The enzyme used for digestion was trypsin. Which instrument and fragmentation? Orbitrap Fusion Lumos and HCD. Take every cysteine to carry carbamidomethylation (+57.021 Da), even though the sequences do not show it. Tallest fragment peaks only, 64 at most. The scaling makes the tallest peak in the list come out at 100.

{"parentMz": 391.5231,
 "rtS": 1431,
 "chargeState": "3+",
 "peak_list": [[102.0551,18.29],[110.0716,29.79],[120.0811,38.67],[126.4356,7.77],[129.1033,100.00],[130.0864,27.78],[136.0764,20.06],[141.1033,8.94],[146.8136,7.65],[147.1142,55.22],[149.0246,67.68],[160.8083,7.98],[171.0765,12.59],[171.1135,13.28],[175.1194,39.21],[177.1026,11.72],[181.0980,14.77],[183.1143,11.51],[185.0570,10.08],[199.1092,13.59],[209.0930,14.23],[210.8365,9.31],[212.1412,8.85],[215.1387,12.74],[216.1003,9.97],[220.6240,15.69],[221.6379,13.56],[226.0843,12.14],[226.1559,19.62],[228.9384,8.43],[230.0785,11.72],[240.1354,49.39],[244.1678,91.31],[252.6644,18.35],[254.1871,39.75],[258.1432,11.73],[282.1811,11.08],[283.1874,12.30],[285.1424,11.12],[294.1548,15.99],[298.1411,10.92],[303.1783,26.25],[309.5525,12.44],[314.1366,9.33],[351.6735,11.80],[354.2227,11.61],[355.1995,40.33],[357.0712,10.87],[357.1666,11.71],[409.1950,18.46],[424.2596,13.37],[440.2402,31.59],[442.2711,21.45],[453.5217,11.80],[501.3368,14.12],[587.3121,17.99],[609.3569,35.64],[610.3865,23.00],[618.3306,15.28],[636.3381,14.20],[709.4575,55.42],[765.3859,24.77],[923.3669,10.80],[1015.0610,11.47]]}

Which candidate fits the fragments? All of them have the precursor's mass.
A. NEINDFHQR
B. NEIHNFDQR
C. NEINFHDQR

(A)
b and y ions with a match: 7 for A, 2 for B and 3 for C.

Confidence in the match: good
Labelled peaks: 175.1194 [y1] | 303.1783 [y2] | 440.2402 [y3] | 220.6240 [y3++] | 587.3121 [y4] | 294.1548 [y4++] | 351.6735 [y5++] | 226.0843 [b2-H2O] | 216.1003 [a2] | 102.0551 [immonium E] | 110.0716 [immonium H] | 120.0811 [immonium F]